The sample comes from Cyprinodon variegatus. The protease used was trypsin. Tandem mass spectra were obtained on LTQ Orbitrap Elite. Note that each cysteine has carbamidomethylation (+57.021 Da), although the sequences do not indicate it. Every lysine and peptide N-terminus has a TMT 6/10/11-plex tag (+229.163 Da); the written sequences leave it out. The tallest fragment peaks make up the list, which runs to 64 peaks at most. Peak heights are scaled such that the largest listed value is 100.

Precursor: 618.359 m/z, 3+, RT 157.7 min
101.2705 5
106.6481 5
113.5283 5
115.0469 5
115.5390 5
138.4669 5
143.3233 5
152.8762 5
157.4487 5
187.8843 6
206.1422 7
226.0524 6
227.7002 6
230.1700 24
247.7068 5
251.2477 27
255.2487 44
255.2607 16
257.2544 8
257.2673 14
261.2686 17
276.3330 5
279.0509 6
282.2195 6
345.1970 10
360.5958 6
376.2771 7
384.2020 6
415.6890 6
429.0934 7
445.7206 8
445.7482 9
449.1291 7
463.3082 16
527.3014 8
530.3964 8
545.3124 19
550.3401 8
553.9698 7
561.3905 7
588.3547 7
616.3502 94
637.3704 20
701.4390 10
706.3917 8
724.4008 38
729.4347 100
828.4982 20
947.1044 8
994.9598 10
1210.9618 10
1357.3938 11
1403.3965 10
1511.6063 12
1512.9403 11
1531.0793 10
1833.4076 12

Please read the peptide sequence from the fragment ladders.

With m/z 618.359 and charge 3+, the precursor has a neutral mass of 1852.055 Da.

Start at 19.018 (water plus a proton) and follow the y series from the C-terminus:
y1 376.2771: +357.2593 = K(+229.16)
y2 463.3082: +87.0311 = S
y3 550.3401: +87.0319 = S
y4 637.3704: +87.0303 = S
y5 724.4008: +87.0304 = S
Subtracting the last y ion from MH+: 1128.66 = a stretch that the mass alone does not identify

Take a proton (1.007) as the start and read the b series from the N-terminus:
b1 345.1970: +344.1897 = D with the terminal +229.16
b3 545.3124: +200.1154 = a gap that could be L/I + S, or T + V
b4 616.3502: +71.0378 = A
b5 729.4347: +113.0845 = L/I
b6 828.4982: +99.0635 = V

Given the precursor mass, the b ion at 828.4982 and the y ion at 724.4008 break bonds that are 301.17 apart: a stretch that the mass alone does not identify

From these steps alone: D<200.1154>ALV<301.17>SSSSK. Any L could be I.

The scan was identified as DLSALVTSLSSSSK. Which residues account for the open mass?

LS accounts for the 200.1154 gap (calc. 200.116).
TSL accounts for the 301.17 gap (calc. 301.164).
Calculated mass 1852.056 Da; observed 1852.055 Da.

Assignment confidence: very strong
Identified fragments: {"729.4347": "b5", "616.3502": "b4", "724.4008": "y5", "230.1700": "whole tag", "828.4982": "b6", "637.3704": "y4", "545.3124": "b3", "463.3082": "y2", "345.1970": "b1", "701.4390": "a5", "706.3917": "y5-H2O", "527.3014": "b3-H2O", "550.3401": "y3", "376.2771": "y1", "588.3547": "a4"}